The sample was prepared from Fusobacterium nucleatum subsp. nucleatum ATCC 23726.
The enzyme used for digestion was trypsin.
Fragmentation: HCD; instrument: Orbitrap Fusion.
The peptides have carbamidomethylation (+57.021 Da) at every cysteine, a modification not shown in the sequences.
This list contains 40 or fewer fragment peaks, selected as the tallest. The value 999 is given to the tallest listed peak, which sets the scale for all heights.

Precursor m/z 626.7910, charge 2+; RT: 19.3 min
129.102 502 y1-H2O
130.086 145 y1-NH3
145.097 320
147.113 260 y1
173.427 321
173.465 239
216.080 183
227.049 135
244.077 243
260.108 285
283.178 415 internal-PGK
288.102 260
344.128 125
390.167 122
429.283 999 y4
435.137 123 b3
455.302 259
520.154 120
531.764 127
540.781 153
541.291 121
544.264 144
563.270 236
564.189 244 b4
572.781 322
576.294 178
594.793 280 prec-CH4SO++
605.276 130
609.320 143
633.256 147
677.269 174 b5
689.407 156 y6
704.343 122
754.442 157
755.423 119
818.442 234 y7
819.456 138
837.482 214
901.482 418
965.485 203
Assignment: [+42.0106]-TCMELM[+15.9949]PGKK (confidence 90%)
PTMs: acetylation on the N-terminus and oxidation on M6
Calculated mass: 1251.5662 Da
Precursor error: +1.0 ppm
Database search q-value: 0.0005
From protein: Acetate kinase (ackA, Q8RED7)
Position in protein: 134-143
Measured neutral mass: 1251.567 Da
Order not fixed by the main ion series: T1-M3, P7-K9